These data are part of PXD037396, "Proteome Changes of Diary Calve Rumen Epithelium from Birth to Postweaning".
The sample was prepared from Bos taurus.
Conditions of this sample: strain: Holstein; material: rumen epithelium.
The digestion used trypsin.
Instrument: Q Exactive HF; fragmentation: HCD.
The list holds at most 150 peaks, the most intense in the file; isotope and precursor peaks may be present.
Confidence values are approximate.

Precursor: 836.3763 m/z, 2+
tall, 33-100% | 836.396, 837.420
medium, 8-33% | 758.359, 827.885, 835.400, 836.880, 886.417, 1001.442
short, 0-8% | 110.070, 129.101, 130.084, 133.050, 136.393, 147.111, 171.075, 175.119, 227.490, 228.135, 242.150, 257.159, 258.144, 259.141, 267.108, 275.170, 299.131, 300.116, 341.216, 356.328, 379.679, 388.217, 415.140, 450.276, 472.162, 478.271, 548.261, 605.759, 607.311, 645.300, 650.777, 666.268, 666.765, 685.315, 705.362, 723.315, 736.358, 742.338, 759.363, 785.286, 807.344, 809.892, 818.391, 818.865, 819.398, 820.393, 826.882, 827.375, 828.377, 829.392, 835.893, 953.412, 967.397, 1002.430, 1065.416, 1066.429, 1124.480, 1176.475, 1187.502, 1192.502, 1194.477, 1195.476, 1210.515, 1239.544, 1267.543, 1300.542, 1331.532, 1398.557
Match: LNLHEEEGSN(+0.98)GSEQK
ID confidence: high
Modified residues: deamidation on N10
Chemical formula: C67H106N20O30
Calculated mass: 1670.7384 Da
Cleavages seen: 9 of 14
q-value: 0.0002
From protein: Ankyrin 3 (ANK3, A0AAA9RXF1)
Position in protein: 4331-4345
Measured neutral mass: 1670.738 Da
Fragment assignments: 147.11 y1; 275.17 y2; 548.26 y5; 807.34 y8; 1065.42 y10; 1194.48 y11; 1331.53 y12; 666.27 y12++; 228.14 b2; 341.22 b3; 478.27 b4; 607.31 b5; 736.36 b6; 1124.48 b10; 129.10 y1-H2O; 130.08 y1-NH3; 257.16 y2-H2O; 258.14 y2-NH3; 1176.48 y11-H2O; 450.28 a4; 110.07 H immonium; 666.77 y12++ isotope; 1066.43 y10 isotope; 1195.48 y11 isotope